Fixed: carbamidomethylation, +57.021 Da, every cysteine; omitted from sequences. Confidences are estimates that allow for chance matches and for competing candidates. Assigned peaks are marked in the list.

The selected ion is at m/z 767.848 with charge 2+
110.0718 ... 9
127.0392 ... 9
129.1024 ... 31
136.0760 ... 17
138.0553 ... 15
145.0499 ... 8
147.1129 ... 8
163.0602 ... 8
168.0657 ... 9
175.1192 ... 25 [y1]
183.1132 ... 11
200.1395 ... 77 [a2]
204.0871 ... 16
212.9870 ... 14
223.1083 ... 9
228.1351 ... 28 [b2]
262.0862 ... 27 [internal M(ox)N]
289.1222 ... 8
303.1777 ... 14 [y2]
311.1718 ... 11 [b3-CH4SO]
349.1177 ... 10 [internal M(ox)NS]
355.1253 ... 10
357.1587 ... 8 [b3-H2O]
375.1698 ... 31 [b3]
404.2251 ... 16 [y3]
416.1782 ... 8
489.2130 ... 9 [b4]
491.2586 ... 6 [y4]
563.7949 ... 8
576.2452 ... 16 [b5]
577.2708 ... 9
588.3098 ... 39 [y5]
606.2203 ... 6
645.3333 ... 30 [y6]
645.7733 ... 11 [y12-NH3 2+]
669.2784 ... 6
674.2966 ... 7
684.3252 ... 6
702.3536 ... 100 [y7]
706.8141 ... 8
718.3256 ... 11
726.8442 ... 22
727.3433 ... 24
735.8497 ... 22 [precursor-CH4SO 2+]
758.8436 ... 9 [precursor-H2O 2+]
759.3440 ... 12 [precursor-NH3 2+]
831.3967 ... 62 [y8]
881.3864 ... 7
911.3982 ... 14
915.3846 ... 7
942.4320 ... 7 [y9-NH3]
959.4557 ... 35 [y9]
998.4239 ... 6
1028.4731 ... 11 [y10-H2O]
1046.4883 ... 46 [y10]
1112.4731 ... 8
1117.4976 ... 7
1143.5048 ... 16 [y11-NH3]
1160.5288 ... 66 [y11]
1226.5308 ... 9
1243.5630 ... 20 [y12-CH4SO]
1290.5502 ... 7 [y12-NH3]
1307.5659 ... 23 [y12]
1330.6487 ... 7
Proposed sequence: NIM(ox)NSQEGGPSTQR (confidence 0.99)
Formula: C59H99N21O25S
Matched intensity: 69%
Protein match: Ena/VASP-like protein (Evl, P70429)
Residues: 110-123
Taxon: Mus musculus
Measured neutral mass: 1533.681 Da
Termini: one end was not made by the enzyme

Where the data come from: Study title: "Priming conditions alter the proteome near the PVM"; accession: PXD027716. Organism(s): Mus musculus. Sample details: strain: T. gondii ME49 expressing GFP and luciferase; material: bone marrow-derived dendritic cells; treatment: Toxoplasma gondii infection; time: 2 h post-infection. Protease used: trypsin. Instrument: Q Exactive HF; fragmentation: HCD.